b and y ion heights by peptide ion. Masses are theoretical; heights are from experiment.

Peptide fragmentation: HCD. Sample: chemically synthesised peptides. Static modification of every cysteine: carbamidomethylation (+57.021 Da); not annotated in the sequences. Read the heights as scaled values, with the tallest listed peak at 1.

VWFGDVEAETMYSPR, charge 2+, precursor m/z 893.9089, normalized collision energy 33
175.119   0.27 = y1
272.172   1.00 = y2
286.155   0.76 = b2
359.204   0.23 = y3
522.267   0.06 = y4
605.272   0.06 = b5
653.308   0.08 = y5
754.355   0.38 = y6
883.398   0.28 = y7
954.435   0.48 = y8
1083.478   0.51 = y9
1182.546   0.35 = y10
1297.573   0.08 = y11
1354.594   0.38 = y12
1501.663   0.33 = y13

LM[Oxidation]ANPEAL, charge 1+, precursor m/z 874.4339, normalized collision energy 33
132.102   0.03 = y1
261.127   0.57 = b2
332.164   0.28 = b3
429.234   1.00 = y4
446.207   0.48 = b4
543.277   0.14 = y5
672.302   0.11 = b6
743.339   0.17 = b7

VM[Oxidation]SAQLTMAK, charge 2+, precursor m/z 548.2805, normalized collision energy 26
147.113   0.06 = y1
218.150   0.05 = y2
247.111   0.25 = b2
334.143   0.05 = b3
349.190   0.05 = y3
450.238   0.08 = y4
498.746   0.25 = y9^2
563.322   0.06 = y5
691.381   0.09 = y6
762.418   0.12 = y7
849.450   1.00 = y8
996.485   0.10 = y9

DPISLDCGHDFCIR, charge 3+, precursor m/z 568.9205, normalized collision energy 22
213.087   0.10 = b2
326.171   0.09 = b3
413.203   0.03 = b4
532.724   0.08 = y8^2
590.237   0.16 = y9^2
646.779   0.20 = y10^2
690.295   1.00 = y11^2
746.837   0.31 = y12^2

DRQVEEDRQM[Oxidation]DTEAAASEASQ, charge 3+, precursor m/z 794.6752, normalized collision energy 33
147.076   1.00 = y1
234.108   0.96 = y2
272.135   0.04 = b2
305.146   0.10 = y3
400.194   0.04 = b3
434.188   0.02 = y4
514.741   0.02 = b8^2
521.220   0.03 = y5
578.771   0.02 = b9^2
592.257   0.01 = y6
628.305   0.07 = b5
652.288   0.04 = b10^2
709.802   0.32 = b11^2
757.348   0.06 = b6
760.326   0.04 = b12^2
824.847   0.33 = b13^2
860.366   0.45 = b14^2
872.374   0.13 = b7
895.884   0.44 = b15^2
931.403   0.27 = b16^2
974.919   0.18 = b17^2
1039.440   0.35 = b18^2
1074.958   0.14 = b19^2
1118.475   0.07 = b20^2

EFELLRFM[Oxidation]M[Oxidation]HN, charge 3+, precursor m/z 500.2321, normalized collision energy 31
133.061   0.04 = y1
270.120   0.10 = y2
277.118   0.09 = b2
417.155   0.05 = y3
434.184   0.54 = y6^2
468.253   0.01 = b7^2
490.726   1.00 = y7^2
547.268   0.93 = y8^2
564.190   0.01 = y4
611.789   0.79 = y9^2
685.323   0.06 = y10^2
711.259   0.07 = y5

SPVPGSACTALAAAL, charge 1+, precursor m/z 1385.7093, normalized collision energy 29
284.160   0.07 = b3
525.267   0.05 = b6
596.304   0.12 = b7
756.334   0.08 = b8
857.382   0.18 = b9
928.419   0.39 = b10
1041.503   0.60 = b11
1102.556   1.00 = y12
1112.541   0.55 = b12
1183.578   0.55 = b13
1201.625   0.08 = y13
1254.615   0.42 = b14

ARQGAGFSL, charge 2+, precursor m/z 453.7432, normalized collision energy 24
132.102   0.28 = y1
219.134   0.70 = y2
228.146   0.04 = b2
344.680   0.09 = b7^2
356.204   0.02 = b3
366.202   0.03 = y3
388.196   0.24 = b8^2
413.226   0.03 = b4
423.224   0.01 = y4
484.263   0.12 = b5
541.284   0.18 = b6
679.341   0.02 = y7
688.353   1.00 = b7
775.385   0.52 = b8

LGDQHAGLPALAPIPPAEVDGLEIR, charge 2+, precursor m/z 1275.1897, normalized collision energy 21
175.119   0.16 = y1
288.203   0.14 = y2
417.246   0.04 = y3
551.257   0.10 = b5
587.351   0.47 = y5
622.294   0.20 = b6
679.316   0.06 = b7
792.400   1.00 = b8
801.446   0.04 = y7
960.490   0.10 = b10
1068.594   0.04 = y21^2
1073.574   0.29 = b11
1132.624   0.40 = y22^2
1144.611   0.57 = b12
1190.137   0.05 = y23^2
1195.632   0.81 = y11
1354.748   0.63 = b14
1405.769   0.47 = y13
1476.806   0.17 = y14
1757.980   0.56 = y17
1928.085   0.08 = y19
1963.028   0.17 = b20